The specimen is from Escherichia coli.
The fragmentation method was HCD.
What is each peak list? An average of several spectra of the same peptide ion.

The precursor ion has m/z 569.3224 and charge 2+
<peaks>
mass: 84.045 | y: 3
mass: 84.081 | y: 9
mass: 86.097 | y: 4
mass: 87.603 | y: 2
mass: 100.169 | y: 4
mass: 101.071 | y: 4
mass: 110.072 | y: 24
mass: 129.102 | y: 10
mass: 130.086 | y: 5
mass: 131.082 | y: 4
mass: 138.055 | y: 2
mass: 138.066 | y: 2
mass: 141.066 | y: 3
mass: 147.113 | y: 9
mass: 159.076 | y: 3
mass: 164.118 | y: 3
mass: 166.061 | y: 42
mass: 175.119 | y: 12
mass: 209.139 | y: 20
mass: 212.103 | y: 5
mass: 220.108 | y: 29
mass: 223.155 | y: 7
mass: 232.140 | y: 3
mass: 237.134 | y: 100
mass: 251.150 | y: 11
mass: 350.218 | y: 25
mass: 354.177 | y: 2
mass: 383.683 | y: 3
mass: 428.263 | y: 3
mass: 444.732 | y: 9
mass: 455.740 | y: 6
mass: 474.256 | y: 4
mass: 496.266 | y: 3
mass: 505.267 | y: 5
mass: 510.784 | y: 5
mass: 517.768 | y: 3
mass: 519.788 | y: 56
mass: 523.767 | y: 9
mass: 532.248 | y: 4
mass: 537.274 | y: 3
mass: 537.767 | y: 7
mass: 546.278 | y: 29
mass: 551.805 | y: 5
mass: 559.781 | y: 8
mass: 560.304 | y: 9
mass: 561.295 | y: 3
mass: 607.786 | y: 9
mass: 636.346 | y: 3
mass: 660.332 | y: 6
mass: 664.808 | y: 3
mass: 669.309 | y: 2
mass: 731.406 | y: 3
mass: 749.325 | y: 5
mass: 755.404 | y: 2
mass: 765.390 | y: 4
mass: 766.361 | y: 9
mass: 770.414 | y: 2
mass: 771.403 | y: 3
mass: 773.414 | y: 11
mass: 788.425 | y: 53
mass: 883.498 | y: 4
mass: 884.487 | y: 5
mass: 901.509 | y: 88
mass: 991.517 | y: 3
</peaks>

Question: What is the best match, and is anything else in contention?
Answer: VHLGTRPTEK
Assignment confidence: 0.99

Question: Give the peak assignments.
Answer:
84.045	E-H2O immonium
84.081	K-NH3 immonium
86.097	L/I immonium
110.072	H immonium
129.102	y1-H2O
130.086	y1-NH3
131.082	int. GT-CO
141.066	int. GT-H2O
147.113	y1
159.076	int. GT
209.139	a2
223.155	int. HL-CO
237.134	b2
251.150	int. HL
350.218	b3
428.263	int. LGTR
474.256	y4
496.266	b9++
510.784	y9-H2O++
519.788	y9++
731.406	y6
770.414	y7-H2O
771.403	y7-NH3
788.425	y7
883.498	y8-H2O
884.487	y8-NH3
901.509	y8

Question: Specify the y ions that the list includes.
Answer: y1, y4, y6, y7, y8 and y9.

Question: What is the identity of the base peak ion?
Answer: For m/z 237.134, the assignment is b2: the first 2 residues (VH), charge 1+.

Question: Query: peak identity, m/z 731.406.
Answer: Ion y6 is the peak at m/z 731.406: the last 6 residues (TRPTEK), charge 1+.

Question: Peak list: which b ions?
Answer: b2, b3 and b9.